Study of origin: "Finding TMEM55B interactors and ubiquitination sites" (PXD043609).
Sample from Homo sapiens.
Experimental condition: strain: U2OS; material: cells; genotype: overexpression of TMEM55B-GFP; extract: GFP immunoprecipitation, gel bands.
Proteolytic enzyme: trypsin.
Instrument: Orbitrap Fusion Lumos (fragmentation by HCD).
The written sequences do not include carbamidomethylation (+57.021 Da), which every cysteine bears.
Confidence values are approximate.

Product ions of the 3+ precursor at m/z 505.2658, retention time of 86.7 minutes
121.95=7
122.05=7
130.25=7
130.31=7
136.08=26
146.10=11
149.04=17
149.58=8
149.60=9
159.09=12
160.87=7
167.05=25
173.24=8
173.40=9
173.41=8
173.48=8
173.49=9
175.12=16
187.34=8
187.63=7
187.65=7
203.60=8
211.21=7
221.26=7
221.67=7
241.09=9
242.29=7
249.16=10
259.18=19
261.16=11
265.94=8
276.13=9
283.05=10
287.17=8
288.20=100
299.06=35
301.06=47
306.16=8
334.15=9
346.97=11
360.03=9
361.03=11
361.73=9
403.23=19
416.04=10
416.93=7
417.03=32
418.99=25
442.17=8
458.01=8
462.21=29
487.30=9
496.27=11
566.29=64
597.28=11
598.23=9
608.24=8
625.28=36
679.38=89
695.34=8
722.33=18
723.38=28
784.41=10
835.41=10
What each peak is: 175.12 = y1 +R, 288.20 = y2 +I, 403.23 = y3 +D, 566.29 = y4 +Y, 679.38 = y5 +I, 334.15 = b2 +WF, 462.21 = b3 +Q, 625.28 = b4 +Y, 722.33 = b5 +P, 835.41 = b6 +I, 608.24 = b4-17, 306.16 = a2, 597.28 = a4, 276.13 = FQ internal, 136.08 = imm(Y), 159.09 = imm(W)
First choice: WFQYPIIYDIR (99%)
Molecular formula: C76H104N16O17 | Cleavages seen: 9 of 10 | Organism: Homo sapiens | Measured neutral mass: 1512.776 Da | Residues the ladder does not order: W1-F2